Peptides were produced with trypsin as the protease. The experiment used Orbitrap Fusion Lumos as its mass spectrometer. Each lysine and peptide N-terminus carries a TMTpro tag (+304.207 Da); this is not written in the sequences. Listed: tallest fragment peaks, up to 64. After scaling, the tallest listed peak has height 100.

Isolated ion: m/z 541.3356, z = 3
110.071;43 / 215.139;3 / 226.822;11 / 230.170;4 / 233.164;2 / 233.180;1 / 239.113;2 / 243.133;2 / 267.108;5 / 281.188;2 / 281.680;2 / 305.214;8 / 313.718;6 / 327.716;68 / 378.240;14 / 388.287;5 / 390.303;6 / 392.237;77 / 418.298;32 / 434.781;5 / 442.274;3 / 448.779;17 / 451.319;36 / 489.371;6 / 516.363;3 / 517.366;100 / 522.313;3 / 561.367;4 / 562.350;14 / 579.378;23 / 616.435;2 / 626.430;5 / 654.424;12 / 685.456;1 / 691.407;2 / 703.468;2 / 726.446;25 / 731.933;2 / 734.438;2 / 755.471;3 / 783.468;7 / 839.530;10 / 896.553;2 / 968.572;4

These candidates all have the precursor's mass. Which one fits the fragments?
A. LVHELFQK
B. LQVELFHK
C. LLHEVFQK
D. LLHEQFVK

It's A: LVHELFQK.

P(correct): 0.99
Fragment annotation:
110.071: imm. H
215.139: internal EL-CO
239.113: internal HE-CO
243.133: internal EL
267.108: internal HE
281.680: y2-NH3++
305.214: cleaved tag
327.716: b3++
390.303: a1+
392.237: b4++
418.298: b1+
448.779: b5++
451.319: y1+
489.371: a2+
517.366: b2+
522.313: b6++
561.367: y2-H2O+
562.350: y2-NH3+
579.378: y2+
626.430: a3+
654.424: b3+
726.446: y3+
755.471: a4+
783.468: b4+
839.530: y4+
896.553: b5+
968.572: y5+